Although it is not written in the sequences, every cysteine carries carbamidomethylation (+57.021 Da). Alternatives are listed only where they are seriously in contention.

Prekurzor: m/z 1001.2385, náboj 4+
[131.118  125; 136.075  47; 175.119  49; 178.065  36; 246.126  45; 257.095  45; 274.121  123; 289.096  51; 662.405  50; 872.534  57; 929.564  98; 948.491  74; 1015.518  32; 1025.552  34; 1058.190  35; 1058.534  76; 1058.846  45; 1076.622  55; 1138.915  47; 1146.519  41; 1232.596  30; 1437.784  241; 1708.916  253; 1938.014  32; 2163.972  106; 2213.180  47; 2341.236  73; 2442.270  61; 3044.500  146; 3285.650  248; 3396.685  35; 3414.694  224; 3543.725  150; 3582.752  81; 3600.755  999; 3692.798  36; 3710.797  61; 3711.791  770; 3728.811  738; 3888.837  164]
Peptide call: LCQGEELQSDRDETGAYLIDRDPTYFGPILNFLR
Conf.: 99%
Modifications: only the fixed ones | Elemental formula: C176H269N47O58S | Monoisotopic mass: 4000.9265 Da | Mass error: -0.4 ppm | Explained intensity: 90% | Bonds covered: 19 of 33 | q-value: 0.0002
Ion assignments: 136.075: immonium Y, 175.119: y1, 246.126: a2, 274.121: b2, 289.096: int(CQ), 662.405: y5, 872.534: y7, 929.564: y8, 1015.518: y26^3+, 1025.552: y17^2+, 1058.190: y27^3+, 1058.534: y27^3+ 13C, 1076.622: y9, 1138.915: y29^3+, 1437.784: y12, 1708.916: y14, 2213.180: y18, 2341.236: y20, 2442.270: y21, 3044.500: y26, 3285.650: y28, 3396.685: y29-H2O, 3414.694: y29, 3543.725: y30, 3582.752: y31-H2O, 3600.755: y31, 3710.797: y32-H2O, 3711.791: y32-NH3, 3728.811: y32, 3888.837: y33

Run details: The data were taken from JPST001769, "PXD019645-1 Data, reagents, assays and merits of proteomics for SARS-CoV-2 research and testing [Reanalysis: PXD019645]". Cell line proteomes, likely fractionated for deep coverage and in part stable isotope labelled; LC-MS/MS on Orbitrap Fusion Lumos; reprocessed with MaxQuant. The digestion used trypsin. Instrument of acquisition: Orbitrap Fusion Lumos.